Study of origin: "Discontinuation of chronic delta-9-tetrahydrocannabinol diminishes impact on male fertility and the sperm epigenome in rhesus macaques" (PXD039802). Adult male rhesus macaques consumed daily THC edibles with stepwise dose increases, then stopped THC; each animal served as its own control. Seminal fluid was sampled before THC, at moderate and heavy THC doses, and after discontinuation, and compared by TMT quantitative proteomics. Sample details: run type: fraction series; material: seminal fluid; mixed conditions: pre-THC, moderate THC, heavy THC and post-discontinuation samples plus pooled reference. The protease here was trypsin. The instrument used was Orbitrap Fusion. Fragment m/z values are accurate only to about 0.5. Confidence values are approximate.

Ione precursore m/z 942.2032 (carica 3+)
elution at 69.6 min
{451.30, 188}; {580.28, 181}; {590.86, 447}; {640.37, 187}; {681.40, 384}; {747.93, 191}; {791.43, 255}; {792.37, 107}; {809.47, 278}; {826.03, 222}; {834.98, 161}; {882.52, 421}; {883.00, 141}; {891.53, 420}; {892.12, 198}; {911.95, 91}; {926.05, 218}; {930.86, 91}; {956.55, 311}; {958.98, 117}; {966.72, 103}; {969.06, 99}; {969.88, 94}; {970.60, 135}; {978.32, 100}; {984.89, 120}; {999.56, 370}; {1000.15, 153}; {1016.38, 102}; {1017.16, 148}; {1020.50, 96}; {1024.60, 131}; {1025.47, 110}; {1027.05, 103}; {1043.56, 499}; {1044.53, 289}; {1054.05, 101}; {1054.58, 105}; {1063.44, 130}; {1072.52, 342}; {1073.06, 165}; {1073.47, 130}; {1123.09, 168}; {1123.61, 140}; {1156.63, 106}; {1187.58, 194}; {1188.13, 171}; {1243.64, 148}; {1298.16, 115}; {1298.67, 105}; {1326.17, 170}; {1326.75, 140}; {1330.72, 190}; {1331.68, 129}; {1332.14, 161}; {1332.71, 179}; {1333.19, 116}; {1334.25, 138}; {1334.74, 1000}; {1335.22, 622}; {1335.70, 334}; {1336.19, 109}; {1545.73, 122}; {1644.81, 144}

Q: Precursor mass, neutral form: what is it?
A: The expression (m/z − 1.00728) × 3 evaluates to 2823.588 Da.

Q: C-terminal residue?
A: The residue is lysine (K).

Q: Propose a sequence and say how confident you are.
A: (tmtpro)-SIQK(tmtpro)DVSQSSLSFQTEK(tmtpro) - 99%

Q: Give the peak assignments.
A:
451.30: y1
580.28: y2
681.40: y3
809.47: y4
956.55: y5
1043.56: y6
1156.63: y7
1243.64: y8
1330.72: y9
1545.73: y11
1644.81: y12
590.86: b5^2
640.37: b6^2
747.93: b8^2
834.98: b10^2
891.53: b11^2
1072.52: b14^2
1123.09: b15^2
1187.58: b16^2
826.03: b10-H2O^2
882.52: b11-H2O^2
926.05: b12-H2O^2
999.56: b13-H2O^2
791.43: b9^2 or y4-H2O
1044.53: y6 isotope
1331.68: y9 isotope

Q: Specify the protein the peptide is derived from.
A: Semenogelin-2 (SEMG2, Q95196), residues 608 to 624 (not unique: other genes encoding it, 1).